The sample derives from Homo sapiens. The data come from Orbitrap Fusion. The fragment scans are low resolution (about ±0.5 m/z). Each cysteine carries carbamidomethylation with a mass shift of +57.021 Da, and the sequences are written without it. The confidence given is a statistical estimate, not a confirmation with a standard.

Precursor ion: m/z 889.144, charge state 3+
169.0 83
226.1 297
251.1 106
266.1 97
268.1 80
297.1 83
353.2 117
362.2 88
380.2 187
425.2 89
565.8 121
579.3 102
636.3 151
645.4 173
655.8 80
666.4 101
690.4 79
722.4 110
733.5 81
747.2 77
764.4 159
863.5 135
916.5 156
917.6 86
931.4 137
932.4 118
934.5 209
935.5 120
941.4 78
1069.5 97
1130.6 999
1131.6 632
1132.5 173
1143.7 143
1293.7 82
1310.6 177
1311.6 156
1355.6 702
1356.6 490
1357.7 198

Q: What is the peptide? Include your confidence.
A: NK(+8)EPPAPAQQLQPQPVAVQGPEPAR(+10)
Probability: 99%

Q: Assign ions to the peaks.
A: y11 = 1130.6, y13 = 1355.6, y11 13C = 1131.6, y13 13C = 1356.6, y9 = 934.5, b3 = 380.2, b12 = 1310.6, b6 = 645.4, y7 = 764.4, y9-H2O = 916.5, b12 13C = 1311.6, y6 = 636.3, y22++ = 1143.7, y8 = 863.5, y11++ = 565.8, y9 13C = 935.5, y3 = 353.2, b2 = 251.1, y5 = 579.3, b10 = 1069.5, b3-H2O = 362.2, y9-H2O 13C = 917.6, b12-NH3 = 1293.7, y14-H2O++ = 733.5, b12++ = 655.8, b9 = 941.4

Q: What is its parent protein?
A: Putative divalent cation/proton antiporter TMEM165 (TMEM165, Q9HC07), residues 43 to 67.

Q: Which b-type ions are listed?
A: b2, b3, b6, b9, b10 and b12.

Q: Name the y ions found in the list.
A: y3, y5, y6, y7, y8, y9, y11, y13 and y22.

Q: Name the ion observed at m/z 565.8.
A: m/z 565.8 = y11++; the last 11 residues (PVAVQGPEPAR), charge 2+.